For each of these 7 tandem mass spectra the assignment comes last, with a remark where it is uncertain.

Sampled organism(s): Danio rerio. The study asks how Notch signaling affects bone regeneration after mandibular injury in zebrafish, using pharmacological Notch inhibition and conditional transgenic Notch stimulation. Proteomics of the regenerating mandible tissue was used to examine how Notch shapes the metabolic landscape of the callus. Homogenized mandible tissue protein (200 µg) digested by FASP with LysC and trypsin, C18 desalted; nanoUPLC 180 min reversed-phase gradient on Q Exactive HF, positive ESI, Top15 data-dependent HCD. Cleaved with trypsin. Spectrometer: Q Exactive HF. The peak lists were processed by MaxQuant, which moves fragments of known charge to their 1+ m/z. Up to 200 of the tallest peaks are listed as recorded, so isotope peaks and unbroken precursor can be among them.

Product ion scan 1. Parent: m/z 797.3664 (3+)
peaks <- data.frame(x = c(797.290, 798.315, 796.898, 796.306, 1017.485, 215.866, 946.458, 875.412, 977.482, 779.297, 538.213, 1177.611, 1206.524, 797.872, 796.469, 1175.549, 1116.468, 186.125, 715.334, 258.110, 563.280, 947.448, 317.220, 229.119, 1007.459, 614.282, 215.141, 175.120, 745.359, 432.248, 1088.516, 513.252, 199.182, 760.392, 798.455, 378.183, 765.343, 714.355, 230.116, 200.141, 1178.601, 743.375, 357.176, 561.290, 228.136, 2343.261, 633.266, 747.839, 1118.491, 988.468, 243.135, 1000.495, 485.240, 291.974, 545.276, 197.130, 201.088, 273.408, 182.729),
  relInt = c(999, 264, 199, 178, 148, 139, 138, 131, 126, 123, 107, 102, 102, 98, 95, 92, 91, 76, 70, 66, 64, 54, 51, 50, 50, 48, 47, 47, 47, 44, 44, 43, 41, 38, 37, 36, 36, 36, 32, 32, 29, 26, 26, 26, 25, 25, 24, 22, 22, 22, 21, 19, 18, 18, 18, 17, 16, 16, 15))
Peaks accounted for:
ion	m/z
b2	201.088
a3	230.116
b3	258.110
y3	317.220
b4	357.176
y4	432.248
b5	485.240
y5	561.290
b6	614.282
b7	715.334
y7-NH3	743.375
y7	760.392
y8	875.412
y9	946.458
y10	1017.485
y11	1088.516
b11	1116.468
y12	1175.549
Hits:
1. AEGVQETPC(cam)SGVSAAADAQEN(deam)GLK (99%)
Monoisotopic mass: 2389.0703 Da
Precursor mass error: +2.9 ppm
Backbone bonds with an ion: 16 of 23
Protein match: Uncharacterized protein isoform X1 (LOC100001114, A0AC58ISR3)
Residues the ladder does not order: A1-E2, P8-G11, A18-Q19, G22-K24

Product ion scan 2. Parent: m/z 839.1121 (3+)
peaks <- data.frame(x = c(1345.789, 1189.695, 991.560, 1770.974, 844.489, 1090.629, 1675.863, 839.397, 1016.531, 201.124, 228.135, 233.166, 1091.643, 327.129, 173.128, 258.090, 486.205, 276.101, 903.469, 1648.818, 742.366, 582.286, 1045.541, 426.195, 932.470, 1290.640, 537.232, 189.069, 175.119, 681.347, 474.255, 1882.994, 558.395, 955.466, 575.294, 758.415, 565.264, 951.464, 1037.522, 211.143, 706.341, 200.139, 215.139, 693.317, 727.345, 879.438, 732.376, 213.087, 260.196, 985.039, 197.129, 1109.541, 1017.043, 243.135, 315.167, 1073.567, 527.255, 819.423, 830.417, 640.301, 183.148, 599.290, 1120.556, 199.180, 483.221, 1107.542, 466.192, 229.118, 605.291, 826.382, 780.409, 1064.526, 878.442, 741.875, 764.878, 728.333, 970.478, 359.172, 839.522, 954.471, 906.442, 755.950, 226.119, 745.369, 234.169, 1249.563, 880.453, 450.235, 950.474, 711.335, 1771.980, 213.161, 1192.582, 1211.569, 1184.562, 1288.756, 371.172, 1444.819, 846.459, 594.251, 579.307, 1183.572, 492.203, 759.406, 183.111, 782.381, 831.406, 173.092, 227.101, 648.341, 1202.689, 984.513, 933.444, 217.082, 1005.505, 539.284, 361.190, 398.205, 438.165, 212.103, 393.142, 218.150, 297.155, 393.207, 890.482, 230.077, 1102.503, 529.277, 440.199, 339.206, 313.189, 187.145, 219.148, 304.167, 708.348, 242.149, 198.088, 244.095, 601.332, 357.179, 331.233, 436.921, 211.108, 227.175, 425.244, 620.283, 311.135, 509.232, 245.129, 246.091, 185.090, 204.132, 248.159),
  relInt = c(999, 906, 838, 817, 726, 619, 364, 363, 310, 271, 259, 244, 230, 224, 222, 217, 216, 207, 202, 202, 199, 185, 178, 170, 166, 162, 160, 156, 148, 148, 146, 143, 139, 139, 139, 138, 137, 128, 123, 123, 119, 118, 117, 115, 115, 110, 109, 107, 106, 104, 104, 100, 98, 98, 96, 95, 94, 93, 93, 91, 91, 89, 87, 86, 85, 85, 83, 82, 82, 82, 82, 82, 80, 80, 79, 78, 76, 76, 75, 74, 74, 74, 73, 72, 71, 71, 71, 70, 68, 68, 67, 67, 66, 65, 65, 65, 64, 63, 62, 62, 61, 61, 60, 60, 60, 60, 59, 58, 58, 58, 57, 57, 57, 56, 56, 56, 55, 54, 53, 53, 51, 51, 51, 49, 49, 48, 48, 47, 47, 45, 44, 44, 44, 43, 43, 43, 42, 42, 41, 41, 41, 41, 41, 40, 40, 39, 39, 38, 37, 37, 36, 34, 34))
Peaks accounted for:
ion	m/z
int(SL-CO)	173.128
int(SL-H2O)	183.111
int(PD-CO)	185.090
y3++	187.145
b2	189.069
int(LI-CO)	199.180
int(LN-CO)	200.139
int(SL)	201.124
int(PD)	213.087
int(LE-CO)	215.139
int(EP)	227.101
int(LI)	227.175
int(LN)	228.135
int(DN)	230.077
int(LE)	243.135
b3-H2O	258.090
y2	260.196
b3	276.101
int(SLN-H2O)	297.155
int(VFG)	304.167
int(SLN)	315.167
int(PDN)	327.129
int(NLE)	357.179
b4-H2O	371.172
int(PDNVG)	483.221
b5-NH3	486.205
y4	558.395
int(PDNVGV)	582.286
b6-NH3	599.290
b7-H2O	727.345
b7-NH3	728.333
b7	745.369
y7	844.489
y8	991.560
y9	1090.629
y10	1189.695
y11	1288.756
y12	1345.789
y16	1770.974
y16 isotope	1771.980
y17-NH3	1882.994
Hits:
1. GMSLNLEPDNVGVVVFGNDK(cam)LIK (70%)
2. anything else (30%)

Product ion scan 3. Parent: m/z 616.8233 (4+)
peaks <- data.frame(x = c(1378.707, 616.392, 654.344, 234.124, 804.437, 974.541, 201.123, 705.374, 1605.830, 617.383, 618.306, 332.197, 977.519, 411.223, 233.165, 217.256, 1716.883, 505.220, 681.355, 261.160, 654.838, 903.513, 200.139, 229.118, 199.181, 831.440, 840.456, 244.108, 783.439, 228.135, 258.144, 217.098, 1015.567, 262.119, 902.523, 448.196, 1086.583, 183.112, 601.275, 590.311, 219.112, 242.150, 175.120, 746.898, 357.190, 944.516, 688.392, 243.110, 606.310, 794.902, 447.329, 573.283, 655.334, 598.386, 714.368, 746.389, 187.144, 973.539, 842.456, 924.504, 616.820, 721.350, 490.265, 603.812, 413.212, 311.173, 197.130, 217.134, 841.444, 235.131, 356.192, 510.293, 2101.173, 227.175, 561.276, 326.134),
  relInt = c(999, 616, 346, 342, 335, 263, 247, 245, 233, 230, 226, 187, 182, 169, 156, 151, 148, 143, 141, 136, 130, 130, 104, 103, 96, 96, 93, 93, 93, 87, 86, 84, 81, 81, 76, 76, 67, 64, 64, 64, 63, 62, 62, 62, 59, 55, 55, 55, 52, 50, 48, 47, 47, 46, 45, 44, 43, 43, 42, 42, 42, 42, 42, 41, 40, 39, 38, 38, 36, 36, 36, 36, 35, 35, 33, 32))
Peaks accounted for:
ion	m/z
int(LS-H2O)	183.112
int(LI-CO)	199.181
int(NL-CO)	200.139
int(LS)	201.123
int(LI)	227.175
int(NL)	228.135
a2	234.124
int(IQ)	242.150
int(QN)	243.110
b2-H2O	244.108
y2-H2O	258.144
b2	262.119
int(IQN)	356.192
int(WGL)	357.190
b3	448.196
b4	505.220
b5-NH3	601.275
y10++	603.812
p++++	616.820
y11++	654.344
y12-NH3++	681.355
b6-NH3	714.368
y13++	746.389
y6	783.439
y14-NH3++	794.902
y7	840.456
b7-H2O	841.444
y8	977.519
b9	1086.583
y12	1378.707
y14	1605.830
y15-NH3	1716.883
Hits:
1. NFWGLIQNLATTQHGLLSH(cam)EK (40%)
2. NFWGLIQNLATTQH(cam)GLLSHEK (20%)
3. anything else (40%)
The site of the modification is ambiguous.

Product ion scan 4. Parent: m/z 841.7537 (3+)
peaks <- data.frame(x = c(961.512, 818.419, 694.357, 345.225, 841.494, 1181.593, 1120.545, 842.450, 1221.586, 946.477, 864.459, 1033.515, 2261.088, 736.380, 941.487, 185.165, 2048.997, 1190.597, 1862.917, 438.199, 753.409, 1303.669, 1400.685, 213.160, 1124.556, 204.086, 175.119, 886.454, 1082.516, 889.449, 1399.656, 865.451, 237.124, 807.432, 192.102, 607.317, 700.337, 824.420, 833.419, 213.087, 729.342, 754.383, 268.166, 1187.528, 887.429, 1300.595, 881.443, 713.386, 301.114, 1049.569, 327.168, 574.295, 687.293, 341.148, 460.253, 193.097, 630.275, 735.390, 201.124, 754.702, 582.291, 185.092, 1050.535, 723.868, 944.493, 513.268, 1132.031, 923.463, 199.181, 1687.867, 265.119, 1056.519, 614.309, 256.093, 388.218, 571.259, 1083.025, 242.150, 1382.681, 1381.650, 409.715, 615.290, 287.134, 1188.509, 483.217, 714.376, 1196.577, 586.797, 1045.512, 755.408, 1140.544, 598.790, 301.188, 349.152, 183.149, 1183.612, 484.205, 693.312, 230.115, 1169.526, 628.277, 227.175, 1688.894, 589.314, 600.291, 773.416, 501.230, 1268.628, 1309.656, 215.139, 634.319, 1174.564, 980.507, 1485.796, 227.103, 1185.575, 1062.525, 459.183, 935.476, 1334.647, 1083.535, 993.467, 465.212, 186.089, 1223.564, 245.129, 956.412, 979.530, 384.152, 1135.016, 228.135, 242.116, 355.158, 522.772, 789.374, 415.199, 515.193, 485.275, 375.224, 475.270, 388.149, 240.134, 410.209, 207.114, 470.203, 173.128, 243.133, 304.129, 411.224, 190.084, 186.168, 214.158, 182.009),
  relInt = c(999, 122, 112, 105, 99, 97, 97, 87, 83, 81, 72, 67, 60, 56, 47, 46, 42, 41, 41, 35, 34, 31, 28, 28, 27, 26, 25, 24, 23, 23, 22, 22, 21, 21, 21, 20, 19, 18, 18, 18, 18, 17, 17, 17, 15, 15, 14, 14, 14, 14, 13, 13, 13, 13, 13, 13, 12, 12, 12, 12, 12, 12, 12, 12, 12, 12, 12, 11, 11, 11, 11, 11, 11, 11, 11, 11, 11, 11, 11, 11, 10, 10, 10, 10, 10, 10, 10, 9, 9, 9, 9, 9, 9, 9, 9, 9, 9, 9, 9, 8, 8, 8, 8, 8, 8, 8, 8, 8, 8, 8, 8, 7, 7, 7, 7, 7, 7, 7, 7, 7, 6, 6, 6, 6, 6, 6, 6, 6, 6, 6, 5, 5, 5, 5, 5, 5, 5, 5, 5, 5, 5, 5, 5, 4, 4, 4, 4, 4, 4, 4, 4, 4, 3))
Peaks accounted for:
ion	m/z
int(SI-CO)	173.128
y1	175.119
a2	185.165
int(GQ)	186.089
a2 isotope	186.168
int(SI)	201.124
b2	213.160
int(IE-CO)	215.139
int(TQ)	230.115
int(IE)	243.133
int(PGL)	268.166
int(GTQ)	287.134
int(N(deam)GQ)	301.114
y3	345.225
int(QGY)	349.152
int(N(deam)GQS)	388.149
y4	460.253
a5	485.275
b5	513.268
b6-H2O	582.291
y5-H2O	589.314
b6	600.291
y5	607.317
y6	694.357
b7	713.386
y7	807.432
b8-H2O	824.420
y8	864.459
b9	941.487
y9-NH3	944.493
y9	961.512
b10	1056.519
y10	1124.556
y11	1181.593
b12-H2O	1196.577
y12	1309.656
b14-H2O	1381.650
b14	1399.656
Hits:
1. VLN(deam)GQSIEVDGTQGYPGLSFDGIR (90%)
2. VLNGQ(deam)SIEVDGTQGYPGLSFDGIR (5%)
The site of the modification is ambiguous.
Monoisotopic mass: 2522.2289 Da
Precursor mass error: +4.1 ppm
Backbone bonds with an ion: 17 of 23
Protein match: Plectin isoform X1 (plecb, A0A8M9PDC8)
Residues the ladder does not order: V1-L2, N3-Q5, E8-V9, G11-T12, G22-I23

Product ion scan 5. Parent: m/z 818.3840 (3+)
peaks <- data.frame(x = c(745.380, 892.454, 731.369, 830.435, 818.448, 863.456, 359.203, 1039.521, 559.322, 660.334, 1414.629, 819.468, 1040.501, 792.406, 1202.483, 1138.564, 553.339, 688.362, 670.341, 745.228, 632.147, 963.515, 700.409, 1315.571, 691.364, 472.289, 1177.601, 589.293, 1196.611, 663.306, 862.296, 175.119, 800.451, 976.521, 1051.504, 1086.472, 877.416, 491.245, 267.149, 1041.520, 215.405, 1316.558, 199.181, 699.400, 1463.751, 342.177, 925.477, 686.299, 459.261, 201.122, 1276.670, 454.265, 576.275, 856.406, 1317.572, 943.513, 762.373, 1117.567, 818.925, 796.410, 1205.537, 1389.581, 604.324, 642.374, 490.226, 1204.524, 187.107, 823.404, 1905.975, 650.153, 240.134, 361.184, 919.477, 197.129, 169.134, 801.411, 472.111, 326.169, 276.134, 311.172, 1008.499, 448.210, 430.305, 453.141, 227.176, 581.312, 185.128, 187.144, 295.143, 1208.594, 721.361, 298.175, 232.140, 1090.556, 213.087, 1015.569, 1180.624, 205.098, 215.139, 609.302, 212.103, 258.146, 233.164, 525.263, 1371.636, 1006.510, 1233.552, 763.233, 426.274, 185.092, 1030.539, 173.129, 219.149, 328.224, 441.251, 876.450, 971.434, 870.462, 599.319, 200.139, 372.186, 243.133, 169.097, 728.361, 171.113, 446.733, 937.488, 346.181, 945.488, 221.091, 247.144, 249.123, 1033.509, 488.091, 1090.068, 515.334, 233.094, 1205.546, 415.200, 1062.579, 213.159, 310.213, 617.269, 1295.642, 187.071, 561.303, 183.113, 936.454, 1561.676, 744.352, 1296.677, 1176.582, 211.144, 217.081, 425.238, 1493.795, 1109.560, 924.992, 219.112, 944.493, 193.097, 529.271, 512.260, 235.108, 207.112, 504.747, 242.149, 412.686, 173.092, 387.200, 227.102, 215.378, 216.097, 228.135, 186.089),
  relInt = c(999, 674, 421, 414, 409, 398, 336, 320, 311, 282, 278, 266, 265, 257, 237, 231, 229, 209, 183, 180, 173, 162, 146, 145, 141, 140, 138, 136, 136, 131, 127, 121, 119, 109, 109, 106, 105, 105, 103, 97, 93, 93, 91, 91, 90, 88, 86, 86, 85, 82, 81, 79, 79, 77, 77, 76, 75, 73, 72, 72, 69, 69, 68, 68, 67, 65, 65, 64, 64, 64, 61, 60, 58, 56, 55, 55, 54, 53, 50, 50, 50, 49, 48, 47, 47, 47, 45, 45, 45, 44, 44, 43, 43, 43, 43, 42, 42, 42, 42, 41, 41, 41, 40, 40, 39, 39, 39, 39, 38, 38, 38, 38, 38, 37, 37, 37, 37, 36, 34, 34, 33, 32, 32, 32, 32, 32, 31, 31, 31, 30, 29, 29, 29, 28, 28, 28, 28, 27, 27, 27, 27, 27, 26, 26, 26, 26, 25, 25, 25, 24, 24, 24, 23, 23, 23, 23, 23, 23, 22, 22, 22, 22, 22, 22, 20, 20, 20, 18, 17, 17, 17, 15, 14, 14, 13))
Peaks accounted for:
ion	m/z
y1	175.119
y4-NH3++	228.135
int(GSL-H2O)	240.134
int(GSL)	258.146
int(SLP)	298.175
int(PDI)	326.169
y3-NH3	342.177
y3	359.203
int(PDIV)	425.238
y8++	446.733
int(KPDI)	454.265
y4	472.289
b4-H2O	488.091
y5	559.322
b6-H2O	632.147
b6	650.153
y6	688.362
y7-NH3	728.361
b7-H2O	745.228
y7	745.380
b7	763.233
b8	862.296
y8	892.454
y9	1039.521
b11	1202.483
b12	1315.571
b13	1414.629
y13	1463.751
Hits:
1. C(pyrocam)DSC(cam)GSLVKPDIVFFGESLPSR (70%)
2. anything else (30%)

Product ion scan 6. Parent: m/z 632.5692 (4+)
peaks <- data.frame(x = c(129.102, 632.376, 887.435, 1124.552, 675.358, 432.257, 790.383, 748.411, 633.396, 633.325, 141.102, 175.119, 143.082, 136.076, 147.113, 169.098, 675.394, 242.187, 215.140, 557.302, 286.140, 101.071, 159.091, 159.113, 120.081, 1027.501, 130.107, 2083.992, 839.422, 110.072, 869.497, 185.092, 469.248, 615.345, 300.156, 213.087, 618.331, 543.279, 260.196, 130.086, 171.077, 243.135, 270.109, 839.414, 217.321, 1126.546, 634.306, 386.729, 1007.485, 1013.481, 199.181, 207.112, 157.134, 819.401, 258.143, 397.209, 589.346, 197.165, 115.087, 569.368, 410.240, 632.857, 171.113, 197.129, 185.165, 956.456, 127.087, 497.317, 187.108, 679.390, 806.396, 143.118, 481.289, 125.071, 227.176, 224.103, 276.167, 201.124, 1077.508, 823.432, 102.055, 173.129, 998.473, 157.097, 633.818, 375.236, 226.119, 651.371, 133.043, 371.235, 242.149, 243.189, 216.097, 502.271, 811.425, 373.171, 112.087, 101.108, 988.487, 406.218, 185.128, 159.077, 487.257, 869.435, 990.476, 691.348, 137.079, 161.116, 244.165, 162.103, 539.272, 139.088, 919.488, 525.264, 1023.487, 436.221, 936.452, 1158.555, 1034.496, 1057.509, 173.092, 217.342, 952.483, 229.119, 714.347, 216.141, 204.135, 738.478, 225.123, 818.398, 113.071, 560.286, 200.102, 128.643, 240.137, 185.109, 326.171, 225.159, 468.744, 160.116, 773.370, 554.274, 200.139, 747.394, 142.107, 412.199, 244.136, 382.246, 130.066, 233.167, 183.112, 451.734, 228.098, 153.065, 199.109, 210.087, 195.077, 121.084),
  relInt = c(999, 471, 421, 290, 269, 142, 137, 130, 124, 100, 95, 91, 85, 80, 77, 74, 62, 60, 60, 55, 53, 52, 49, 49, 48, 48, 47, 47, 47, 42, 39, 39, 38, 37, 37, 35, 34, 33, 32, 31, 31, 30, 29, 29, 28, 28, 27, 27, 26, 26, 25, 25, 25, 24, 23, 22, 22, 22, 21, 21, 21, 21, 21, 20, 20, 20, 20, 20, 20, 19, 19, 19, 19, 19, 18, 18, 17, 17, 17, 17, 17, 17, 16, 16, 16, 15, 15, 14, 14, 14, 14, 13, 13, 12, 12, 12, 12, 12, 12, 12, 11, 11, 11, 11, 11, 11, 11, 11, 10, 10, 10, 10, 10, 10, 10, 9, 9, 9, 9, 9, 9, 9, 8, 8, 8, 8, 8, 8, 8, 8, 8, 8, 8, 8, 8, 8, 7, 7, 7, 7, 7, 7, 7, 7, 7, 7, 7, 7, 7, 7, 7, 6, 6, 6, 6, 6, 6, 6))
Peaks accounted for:
ion	m/z
imm(K)	101.108
imm(R-NH3)	112.087
imm(C(cam))	133.043
imm(W)	159.091
b3-H2O++	161.116
y1	175.119
b4-NH3++	197.129
int(ASG)	216.097
b2-NH3	225.159
b2	242.187
b2 isotope	243.189
int(GVT)	258.143
int(PDG)	270.109
y2	276.167
int(STP)	286.140
y3	375.236
y4	432.257
y5	618.331
y6	675.358
y7	790.383
b16++	869.435
y8	887.435
y9	988.487
y10-H2O	1057.509
b21++	1126.546
Hits:
1. LKPASGRPLC(cam)PSM(cam)STPDGWGVTR (25%)
2. anything else (75%)

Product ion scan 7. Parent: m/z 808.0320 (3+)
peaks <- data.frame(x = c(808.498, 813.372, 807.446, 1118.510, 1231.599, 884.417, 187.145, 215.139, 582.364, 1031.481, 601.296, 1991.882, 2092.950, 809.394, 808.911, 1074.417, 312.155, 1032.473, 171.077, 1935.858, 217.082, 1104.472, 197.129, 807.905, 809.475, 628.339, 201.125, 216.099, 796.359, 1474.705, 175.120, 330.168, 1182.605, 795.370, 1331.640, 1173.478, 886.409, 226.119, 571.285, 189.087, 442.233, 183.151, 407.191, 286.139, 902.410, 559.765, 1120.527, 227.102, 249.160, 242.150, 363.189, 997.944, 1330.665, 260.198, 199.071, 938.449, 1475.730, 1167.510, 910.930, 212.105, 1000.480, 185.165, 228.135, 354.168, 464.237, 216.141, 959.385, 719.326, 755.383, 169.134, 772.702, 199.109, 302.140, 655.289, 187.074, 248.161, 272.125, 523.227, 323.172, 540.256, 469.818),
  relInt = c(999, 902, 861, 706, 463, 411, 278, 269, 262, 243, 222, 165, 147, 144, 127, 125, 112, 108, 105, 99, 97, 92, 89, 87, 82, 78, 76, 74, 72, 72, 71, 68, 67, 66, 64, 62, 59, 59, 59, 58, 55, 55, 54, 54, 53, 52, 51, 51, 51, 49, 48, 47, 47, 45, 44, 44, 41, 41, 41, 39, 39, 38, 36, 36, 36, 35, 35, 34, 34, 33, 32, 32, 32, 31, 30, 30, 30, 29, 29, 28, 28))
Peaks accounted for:
ion	m/z
int(TS-H2O)	171.077
a2	187.145
int(TS)	189.087
b2-H2O	197.129
int(TD-H2O)	199.071
int(LS)	201.125
b2	215.139
b2 isotope	216.141
int(TD)	217.082
b3-H2O	312.155
b3	330.168
y3	363.189
y7++	407.191
y4	464.237
y10++	559.765
y5	601.296
y7-H2O	795.370
y7-NH3	796.359
y7	813.372
y8	884.417
y9	1031.481
b11-H2O	1074.417
y21++	1104.472
y10	1118.510
b12-H2O	1173.478
y11	1231.599
y12	1330.665
y14	1474.705
y19	1991.882
y20	2092.950
Hits:
1. LTDTGN(deam)GC(cam)QGSVLSFAPDHTSEK (90%)
Monoisotopic mass: 2421.0754 Da
Precursor mass error: -0.5 ppm
Backbone bonds with an ion: 13 of 22
Protein match: exo-alpha-sialidase (neu3.2, Q4V9A4)
Residues the ladder does not order: L1-T2, G5-Q9, G10-S11, P17-D18, S21-K23